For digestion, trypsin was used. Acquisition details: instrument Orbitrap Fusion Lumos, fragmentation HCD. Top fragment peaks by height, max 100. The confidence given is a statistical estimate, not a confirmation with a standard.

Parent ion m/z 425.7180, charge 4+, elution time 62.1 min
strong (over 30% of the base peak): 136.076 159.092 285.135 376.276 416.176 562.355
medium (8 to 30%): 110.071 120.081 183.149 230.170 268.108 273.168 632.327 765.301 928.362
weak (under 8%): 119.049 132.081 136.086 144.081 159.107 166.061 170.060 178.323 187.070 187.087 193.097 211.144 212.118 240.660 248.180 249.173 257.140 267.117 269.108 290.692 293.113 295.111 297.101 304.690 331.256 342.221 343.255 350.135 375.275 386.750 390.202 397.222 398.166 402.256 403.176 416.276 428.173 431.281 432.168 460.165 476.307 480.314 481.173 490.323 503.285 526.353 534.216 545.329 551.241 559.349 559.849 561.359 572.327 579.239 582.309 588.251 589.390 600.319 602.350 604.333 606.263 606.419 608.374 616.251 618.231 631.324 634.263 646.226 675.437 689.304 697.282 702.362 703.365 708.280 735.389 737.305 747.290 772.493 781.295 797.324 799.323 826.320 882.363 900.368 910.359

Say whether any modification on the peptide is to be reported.
Yes, as follows: a TMT 6/10/11-plex tag on K11.

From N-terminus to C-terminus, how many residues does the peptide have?
Residues: 11.

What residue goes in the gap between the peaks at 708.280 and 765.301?
Here the gap is 57.021, a match for glycine (G) with its residue mass of 57.021.

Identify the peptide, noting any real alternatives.
FHMYEGYPLWK[TMT6plex]
Match probability: 99%

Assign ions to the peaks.
110.071 immonium H, 120.081 immonium F, 136.076 immonium Y, 159.092 immonium W, 183.149 PL-CO internal, 187.070 EG internal, 211.144 PL internal, 230.170 cleaved tag, 257.140 a2, 267.117 MY-CO internal, 269.108 HM internal, 273.168 y2-NH3 2+, 285.135 b2, 293.113 YE internal, 295.111 MY internal, 350.135 YEG internal, 376.276 y1, 386.750 y4 2+, 397.222 PLW internal, 398.166 b3-H2O, 416.176 b3, 432.168 HMY internal, 481.173 MYEG internal, 545.329 y2-NH3, 551.241 a4, 562.355 y2, 579.239 b4, 675.437 y3, 708.280 b5, 737.305 a6, 747.290 b6-H2O, 765.301 b6, 772.493 y4, 900.368 a7, 910.359 b7-H2O, 928.362 b7

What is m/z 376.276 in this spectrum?
m/z 376.276 represents y1, namely the last residue (K), charge 1+.